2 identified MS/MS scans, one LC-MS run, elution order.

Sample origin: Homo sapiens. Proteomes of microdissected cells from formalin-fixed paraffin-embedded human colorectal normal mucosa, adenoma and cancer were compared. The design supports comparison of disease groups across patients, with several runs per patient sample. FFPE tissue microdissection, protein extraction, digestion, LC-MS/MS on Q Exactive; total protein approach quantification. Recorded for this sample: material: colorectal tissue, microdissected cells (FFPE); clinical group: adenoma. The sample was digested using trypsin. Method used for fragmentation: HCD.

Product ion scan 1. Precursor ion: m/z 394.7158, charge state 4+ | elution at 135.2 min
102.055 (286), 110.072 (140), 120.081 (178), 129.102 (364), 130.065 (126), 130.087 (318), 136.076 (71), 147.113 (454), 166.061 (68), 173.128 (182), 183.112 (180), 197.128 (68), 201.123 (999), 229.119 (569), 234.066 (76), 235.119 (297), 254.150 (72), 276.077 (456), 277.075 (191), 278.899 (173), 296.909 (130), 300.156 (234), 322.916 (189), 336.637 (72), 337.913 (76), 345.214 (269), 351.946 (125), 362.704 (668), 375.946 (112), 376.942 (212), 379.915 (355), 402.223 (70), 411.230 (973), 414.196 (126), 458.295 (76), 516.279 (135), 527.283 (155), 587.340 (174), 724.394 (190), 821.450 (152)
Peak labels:
ion	m/z
y(1) +K	147.113
y(3) +PT	345.214
y(4) +L	458.295
y(5) +E	587.340
y(6) +H	724.394
y(6)^2	362.704
y(7) +P	821.450
y(7)^2	411.230
b(2) +DL	229.119
b(3) +A	300.156
b(4) +N	414.196
b(5) +L	527.283
y(1)-H2O	129.102
y(1)-NH3	130.087
y(7)-H2O^2	402.223
y(9)-H2O^2	516.279
a(2)	201.123
int. VP	197.128
int. PH	235.119
imm(E)	102.055
imm(H)	110.072
Shortlist:
1. DLANLEVPHELPTK (confident)
Backbone bonds with an ion: 10 of 13
Protein: Transcriptional repressor p66-beta (GATAD2B, Q8WXI9)
Residues: 53-66

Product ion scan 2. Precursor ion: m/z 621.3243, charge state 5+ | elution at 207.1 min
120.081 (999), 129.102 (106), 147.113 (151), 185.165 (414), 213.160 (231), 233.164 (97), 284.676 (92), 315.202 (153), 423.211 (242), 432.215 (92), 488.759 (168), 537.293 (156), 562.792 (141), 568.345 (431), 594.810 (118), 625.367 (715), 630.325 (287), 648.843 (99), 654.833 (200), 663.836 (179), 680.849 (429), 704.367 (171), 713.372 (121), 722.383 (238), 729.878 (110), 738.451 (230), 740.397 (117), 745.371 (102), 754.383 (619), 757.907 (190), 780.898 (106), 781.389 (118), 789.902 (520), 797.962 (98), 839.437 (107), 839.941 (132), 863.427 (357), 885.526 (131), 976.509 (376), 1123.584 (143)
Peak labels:
ion	m/z
y(1) +K	147.113
y(3) +PA	315.202
y(10)^2	537.293
y(11)^2 +D	594.810
y(12)^2 +A	630.325
y(13)^2 +T	680.849
y(14)^2 +F	754.383
y(15)^2 +A	789.902
y(16)^2 +V	839.437
b(2) +VL	213.160
b(13)^2	663.836
b(14)^2 +V	713.372
y(1)-H2O	129.102
y(14)-CH4SO^2	722.383
y(14)-H2O^2	745.371
y(15)-CH4SO^2	757.907
y(15)-H2O^2	780.898
y(15)-NH3^2	781.389
b(11)-H2O^2	562.792
b(13)-H2O^2	654.833
b(14)-H2O^2	704.367
a(2)	185.165
imm(F)	120.081
y(16)^2 isotope	839.941
Shortlist:
1. VLENAEGARTTPSVVAFTADGERLVGM[+15.9949]PAK (probable)
Backbone bonds with an ion: 11 of 29
Protein: Stress-70 protein, mitochondrial (HSPA9, P38646)
Residues: 77-106